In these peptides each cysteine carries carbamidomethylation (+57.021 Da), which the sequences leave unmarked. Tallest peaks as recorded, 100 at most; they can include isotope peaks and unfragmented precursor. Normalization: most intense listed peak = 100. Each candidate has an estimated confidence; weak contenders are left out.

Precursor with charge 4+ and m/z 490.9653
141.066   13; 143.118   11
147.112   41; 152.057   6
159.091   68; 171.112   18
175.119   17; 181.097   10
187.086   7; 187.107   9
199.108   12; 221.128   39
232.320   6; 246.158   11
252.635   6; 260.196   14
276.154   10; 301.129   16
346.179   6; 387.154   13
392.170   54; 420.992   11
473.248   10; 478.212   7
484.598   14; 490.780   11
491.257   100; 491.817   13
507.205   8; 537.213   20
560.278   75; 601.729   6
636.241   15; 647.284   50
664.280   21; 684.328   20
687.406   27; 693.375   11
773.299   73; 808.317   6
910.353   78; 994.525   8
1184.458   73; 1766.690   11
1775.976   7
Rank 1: PTFWDLQYHHEDGCR
Confidence: confident
Modifications: only the fixed ones
Chemical formula: C87H117N25O26S
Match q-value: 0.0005
Protein match: Laminin-like protein epi-1 (epi-1, Q21313)
Residues: 740-754
Taxon: Caenorhabditis elegans
Neutral mass: 1959.832 Da
Residues whose order the peaks leave open: P1-T2, W4-D5, L6-Q7, G13-C14
Fragment annotation: y1 at 175.12, y3 at 392.17, y4 at 507.21, y5 at 636.24, y6 at 773.30, y6 2+ at 387.15, y7 at 910.35, y8 2+ at 537.21, b2 at 199.11, b3 at 346.18, b5 at 647.28, y9-NH3 at 1184.46, b2-H2O at 181.10, a2 at 171.11, int. YH at 301.13, imm W at 159.09

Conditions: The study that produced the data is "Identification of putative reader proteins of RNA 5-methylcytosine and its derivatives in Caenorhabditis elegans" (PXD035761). Source species: Caenorhabditis elegans. Conditions of this sample: material: whole worm lysate, RNA bait pulldown; time: gravid adult; medium: NGM plates with E. coli HB101. The proteins were cleaved with trypsin. Run on Q Exactive. Where isotope peaks gave a fragment's charge, it was converted to its singly charged m/z.